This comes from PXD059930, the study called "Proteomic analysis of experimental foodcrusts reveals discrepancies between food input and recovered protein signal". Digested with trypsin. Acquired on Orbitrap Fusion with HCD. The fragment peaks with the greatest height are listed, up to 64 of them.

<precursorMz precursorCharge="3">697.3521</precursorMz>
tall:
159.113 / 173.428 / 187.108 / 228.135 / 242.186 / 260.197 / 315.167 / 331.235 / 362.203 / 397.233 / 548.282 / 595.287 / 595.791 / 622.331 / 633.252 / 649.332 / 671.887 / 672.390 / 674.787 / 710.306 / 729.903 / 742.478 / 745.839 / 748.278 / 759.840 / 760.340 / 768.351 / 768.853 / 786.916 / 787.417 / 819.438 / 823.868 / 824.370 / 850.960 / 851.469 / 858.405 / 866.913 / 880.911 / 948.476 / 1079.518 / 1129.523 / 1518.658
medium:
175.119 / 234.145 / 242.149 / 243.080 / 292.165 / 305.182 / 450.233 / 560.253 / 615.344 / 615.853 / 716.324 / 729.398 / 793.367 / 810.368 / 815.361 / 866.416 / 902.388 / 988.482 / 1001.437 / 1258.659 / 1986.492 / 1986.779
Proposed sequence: (-17.03)-QDYKDDISREDAVQLALK, 0.99
Modified residues: cyclisation to pyroglutamate on the N-terminus; Elemental formula: C90H144N24O33; Theoretical neutral mass: 2089.0328 Da; Intensity explained: 41%; Cleavages seen: 11 of 17; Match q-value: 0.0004; Protein: Proteasome subunit alpha type (PAC1, I6U5E4); Location: 177-194; Organism: Beta vulgaris
Fragment matches: 824.370 = b_14++ 13C, 823.868 = b_14++, 260.197 = y_2, 786.916 = y_14++, 710.306 = b_12++, 674.787 = b_11++, 748.278 = b_6, 851.469 = y_15++ 13C, 760.340 = b_13++ 13C, 331.235 = y_3, 850.960 = y_15++, 633.252 = b_5, 672.390 = y_12++ 13C, 242.186 = y_2-H2O, 671.887 = y_12++, 759.840 = b_13++, 1518.658 = b_13, 729.903 = y_13++ 13C, 742.478 = y_7, 729.398 = y_13++, 815.361 = b_14-NH3++, 615.344 = y_11++